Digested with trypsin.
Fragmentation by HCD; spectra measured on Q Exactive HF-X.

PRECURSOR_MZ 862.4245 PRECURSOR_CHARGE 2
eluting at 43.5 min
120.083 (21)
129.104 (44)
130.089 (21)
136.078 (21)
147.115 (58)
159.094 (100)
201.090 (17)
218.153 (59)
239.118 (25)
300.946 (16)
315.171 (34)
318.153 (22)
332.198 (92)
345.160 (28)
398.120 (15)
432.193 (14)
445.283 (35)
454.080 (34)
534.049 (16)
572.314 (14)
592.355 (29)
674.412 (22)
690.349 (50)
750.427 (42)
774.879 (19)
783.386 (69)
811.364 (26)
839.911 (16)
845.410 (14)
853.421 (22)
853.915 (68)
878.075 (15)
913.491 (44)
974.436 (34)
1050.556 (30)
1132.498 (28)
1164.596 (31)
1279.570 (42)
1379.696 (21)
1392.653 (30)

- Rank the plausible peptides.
  SAWSQNHYSAFINAK
Est. probability: 99%

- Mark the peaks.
  120.08	imm F
129.10	y1-H2O
130.09	y1-NH3
136.08	imm Y
147.12	y1
159.09	imm W
218.15	y2
315.17	y3-NH3
332.20	y3
345.16	b3
432.19	b4
445.28	y4
592.36	y5
690.35	y12²⁺
750.43	y7
774.88	y13-NH3²⁺
783.39	y13²⁺
811.36	b7
853.42	parent-H2O²⁺
853.92	parent-NH3²⁺
913.49	y8
1050.56	y9
1132.50	b10
1164.60	y10
1279.57	b11
1379.70	y12
1392.65	b12